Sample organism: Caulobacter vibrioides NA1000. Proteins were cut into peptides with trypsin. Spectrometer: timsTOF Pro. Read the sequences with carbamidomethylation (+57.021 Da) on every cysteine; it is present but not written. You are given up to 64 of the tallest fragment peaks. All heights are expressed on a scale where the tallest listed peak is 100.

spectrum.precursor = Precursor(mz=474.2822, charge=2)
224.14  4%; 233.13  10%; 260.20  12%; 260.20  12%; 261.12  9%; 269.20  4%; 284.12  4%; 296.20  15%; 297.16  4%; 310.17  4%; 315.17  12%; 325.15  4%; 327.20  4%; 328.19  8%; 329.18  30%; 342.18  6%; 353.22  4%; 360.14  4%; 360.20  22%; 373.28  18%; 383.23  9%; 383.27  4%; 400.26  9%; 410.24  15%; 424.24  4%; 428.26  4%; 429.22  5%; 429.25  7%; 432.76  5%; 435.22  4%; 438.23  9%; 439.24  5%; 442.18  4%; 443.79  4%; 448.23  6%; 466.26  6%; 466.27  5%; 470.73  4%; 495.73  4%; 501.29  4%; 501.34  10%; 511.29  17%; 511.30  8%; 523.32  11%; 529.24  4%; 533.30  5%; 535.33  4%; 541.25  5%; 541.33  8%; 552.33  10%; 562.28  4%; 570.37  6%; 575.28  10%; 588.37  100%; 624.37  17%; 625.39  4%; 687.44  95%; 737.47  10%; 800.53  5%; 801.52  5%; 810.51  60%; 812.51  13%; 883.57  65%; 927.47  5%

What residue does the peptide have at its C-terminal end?
K = lysine.

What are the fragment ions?
260.20 [y2], 373.28 [y3], 501.34 [y4], 588.37 [y5], 687.44 [y6], 800.53 [y7], 261.12 [b2], 360.20 [b3], 575.28 [b5], 570.37 [y5-H2O], 296.20 [b3-CH4SO], 342.18 [b3-H2O], 383.23 [b4-CH4SO], 429.22 [b4-H2O], 511.29 [b5-CH4SO], 624.37 [b6-CH4SO], 233.13 [a2], 297.16 [int(VSQ-H2O)], 315.17 [int(VSQ)], 329.18 [int(SQI)]

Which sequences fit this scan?
M[+15.9949]LVSQILK (prob. 99%)

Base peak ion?
m/z 588.37 is identified as y5, representing the last 5 residues (SQILK), charge 1+.

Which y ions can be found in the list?
y2, y3, y4, y5, y6 and y7.

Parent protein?
CBS domain containing protein (CCNA_02709, A0A0H3CBA0), residues 1 to 8.